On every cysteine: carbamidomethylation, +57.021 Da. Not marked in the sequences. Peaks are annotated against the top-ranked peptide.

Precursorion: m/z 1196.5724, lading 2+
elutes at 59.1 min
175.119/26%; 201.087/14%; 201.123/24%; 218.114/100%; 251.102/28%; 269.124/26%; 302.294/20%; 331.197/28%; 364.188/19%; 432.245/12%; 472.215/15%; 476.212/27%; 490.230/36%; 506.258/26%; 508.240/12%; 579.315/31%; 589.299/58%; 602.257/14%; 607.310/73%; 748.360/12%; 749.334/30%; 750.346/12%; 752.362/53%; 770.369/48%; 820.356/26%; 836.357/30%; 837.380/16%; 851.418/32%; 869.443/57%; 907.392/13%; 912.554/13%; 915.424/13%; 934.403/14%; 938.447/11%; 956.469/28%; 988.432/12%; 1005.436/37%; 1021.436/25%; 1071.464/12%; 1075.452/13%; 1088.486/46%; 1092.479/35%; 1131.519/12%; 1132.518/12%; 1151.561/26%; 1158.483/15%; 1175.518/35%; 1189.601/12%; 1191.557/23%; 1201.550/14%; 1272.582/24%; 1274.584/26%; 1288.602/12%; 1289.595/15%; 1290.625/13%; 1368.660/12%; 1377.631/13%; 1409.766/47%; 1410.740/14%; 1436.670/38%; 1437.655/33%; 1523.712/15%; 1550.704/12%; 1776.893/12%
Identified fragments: 218.11 y2 +AQ, 331.20 y3 +L, 432.25 y4 +T, 1436.67 y14, 1523.71 y15 +S, 251.10 b2 +SY, 364.19 b3 +L, 508.24 b5 +SG, 607.31 b6 +V, 770.37 b7 +Y, 869.44 b8 +V, 956.47 b9 +S, 201.09 y2-NH3, 490.23 b5-H2O, 589.30 b6-H2O, 752.36 b7-H2O, 851.42 b8-H2O, 938.45 b9-H2O, 579.32 a6, 201.12 internal-LS, 602.26 internal-PDGAFN
Top candidate: SYLSGVYVSPDGAFNFANATLAQ [0.90]
Formula: C109H158N26O35; Theoretical neutral mass: 2391.1383 Da; Precursor mass error: -3.4 ppm; Intensity explained: 45%; Precursor neutral mass: 2391.130 Da; Order taken from the database: S1-Y2, S4-G5, P10-A19, A22-Q23

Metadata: enzyme=trypsin.